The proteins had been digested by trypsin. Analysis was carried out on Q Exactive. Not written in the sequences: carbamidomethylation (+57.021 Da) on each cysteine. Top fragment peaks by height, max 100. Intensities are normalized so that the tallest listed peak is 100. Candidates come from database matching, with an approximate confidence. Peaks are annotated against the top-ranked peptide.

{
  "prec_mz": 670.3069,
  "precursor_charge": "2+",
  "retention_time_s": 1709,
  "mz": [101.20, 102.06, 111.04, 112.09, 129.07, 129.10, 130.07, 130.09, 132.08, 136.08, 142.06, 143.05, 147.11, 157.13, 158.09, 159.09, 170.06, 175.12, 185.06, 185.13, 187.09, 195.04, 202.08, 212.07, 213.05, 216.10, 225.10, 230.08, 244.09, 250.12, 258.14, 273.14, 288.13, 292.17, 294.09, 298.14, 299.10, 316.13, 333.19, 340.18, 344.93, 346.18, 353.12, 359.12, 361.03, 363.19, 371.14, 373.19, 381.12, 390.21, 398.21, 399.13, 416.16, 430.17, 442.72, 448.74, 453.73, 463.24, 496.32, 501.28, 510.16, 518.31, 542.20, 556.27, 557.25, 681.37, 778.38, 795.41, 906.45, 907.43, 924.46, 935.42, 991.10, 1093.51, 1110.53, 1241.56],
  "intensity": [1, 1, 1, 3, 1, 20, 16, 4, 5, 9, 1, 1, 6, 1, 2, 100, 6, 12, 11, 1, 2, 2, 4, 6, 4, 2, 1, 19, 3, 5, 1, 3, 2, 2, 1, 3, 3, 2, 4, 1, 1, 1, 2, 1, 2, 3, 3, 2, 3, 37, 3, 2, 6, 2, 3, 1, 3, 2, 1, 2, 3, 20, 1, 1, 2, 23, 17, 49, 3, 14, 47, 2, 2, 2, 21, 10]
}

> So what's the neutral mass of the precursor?
Computed: 1338.599 Da. Method: (m/z − 1.00728) × 2.

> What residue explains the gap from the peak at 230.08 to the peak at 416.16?
Observed difference: 186.08. Matching residue: tryptophan (W). Residue mass: 186.08.

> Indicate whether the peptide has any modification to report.
Modifications to report: none.

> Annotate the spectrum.
175.12 y1 +R; 333.19 y3 +GT; 390.21 y4 +G; 518.31 y5 +K; 681.37 y6 +Y; 795.41 y7 +N; 398.21 y7^2; 924.46 y8 +E; 1110.53 y9 +W; 230.08 b2 +DN; 416.16 b3 +W; 158.09 y1-NH3; 373.19 y4-NH3; 501.28 y5-NH3; 778.38 y7-NH3; 906.45 y8-H2O; 907.43 y8-NH3; 453.73 y8-H2O^2; 1093.51 y9-NH3; 212.07 b2-H2O; 213.05 b2-NH3; 399.13 b3-NH3; 202.08 a2; 244.09 int(EN); 288.13 int(WE-CO); 292.17 int(YK); 316.13 int(WE); 430.17 int(NWE); 102.06 imm E; 112.09 imm R-NH3; 136.08 imm Y; 159.09 imm W

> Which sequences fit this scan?
DNWENYKGGTR
Match confidence: 99%

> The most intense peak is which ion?
The peak at m/z 159.09 is assigned to imm W, which represents the immonium ion of tryptophan.